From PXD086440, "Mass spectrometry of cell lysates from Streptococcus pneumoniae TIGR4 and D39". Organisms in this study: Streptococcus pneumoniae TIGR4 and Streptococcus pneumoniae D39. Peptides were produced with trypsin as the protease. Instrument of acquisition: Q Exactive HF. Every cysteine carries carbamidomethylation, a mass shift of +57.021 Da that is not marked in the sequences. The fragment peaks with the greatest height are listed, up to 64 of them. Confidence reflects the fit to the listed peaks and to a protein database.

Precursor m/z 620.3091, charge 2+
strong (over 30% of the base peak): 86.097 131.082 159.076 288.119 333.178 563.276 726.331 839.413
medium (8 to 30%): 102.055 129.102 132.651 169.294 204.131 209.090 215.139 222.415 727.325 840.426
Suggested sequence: SAEILYTEEGK - 99%
Mods: none; Elemental formula: C54H86N12O21; Monoisotopic mass: 1238.6030 Da; Error: +0.5 ppm; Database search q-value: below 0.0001; Protein match: Diaminopimelate decarboxylase (lysA, A0A0H2ZPJ5); Position in protein: 382-392; Taxon: Streptococcus pneumoniae; Observed mass: 1238.604 Da
Peaks accounted for: 86.097 Imm-L/I; 102.055 Imm-E; 129.102 y1-H2O; 131.082 a2; 159.076 b2; 204.131 y2; 288.119 b3; 333.178 y3; 726.331 y6; 839.413 y7